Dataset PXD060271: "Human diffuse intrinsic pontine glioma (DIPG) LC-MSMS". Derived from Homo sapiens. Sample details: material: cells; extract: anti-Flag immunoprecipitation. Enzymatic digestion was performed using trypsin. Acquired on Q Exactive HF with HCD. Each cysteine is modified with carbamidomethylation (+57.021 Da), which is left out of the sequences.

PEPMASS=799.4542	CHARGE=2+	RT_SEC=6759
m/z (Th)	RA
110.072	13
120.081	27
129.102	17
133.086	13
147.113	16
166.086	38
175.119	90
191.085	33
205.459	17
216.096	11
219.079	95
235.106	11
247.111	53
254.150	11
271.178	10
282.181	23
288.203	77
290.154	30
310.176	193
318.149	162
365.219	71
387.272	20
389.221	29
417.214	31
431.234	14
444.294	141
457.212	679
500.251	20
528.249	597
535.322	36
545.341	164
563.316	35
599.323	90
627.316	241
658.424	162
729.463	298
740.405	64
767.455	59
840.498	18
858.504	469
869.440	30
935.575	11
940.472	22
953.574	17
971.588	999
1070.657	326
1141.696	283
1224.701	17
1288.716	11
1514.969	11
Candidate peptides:
- (pyro)-QVVM(ox)AVLEALTGVLR (very high, 99%)
Precursor mass error: +1.8 ppm; Share of listed intensity explained: 93%; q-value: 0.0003; Taxon: Homo sapiens
Annotated peaks: 175.119 y1, 191.085 int. M(ox)A-28, 219.079 int. M(ox)A, 247.111 int. VM(ox), 271.178 y2-17, 282.181 a3, 288.203 y2, 310.176 b3, 318.149 int. VM(ox)A, 387.272 y3, 417.214 int. VVM(ox)A, 431.234 int. M(ox)AVL, 444.294 y4, 457.212 b4, 500.251 a5, 528.249 b5, 545.341 y5, 563.316 b6-64, 599.323 a6, 627.316 b6, 658.424 y6, 729.463 y7, 740.405 b7, 767.455 prec-64(2+), 840.498 y8-18, 858.504 y8, 869.440 b8, 940.472 b9, 953.574 y9-18, 971.588 y9, 1070.657 y10, 1141.696 y11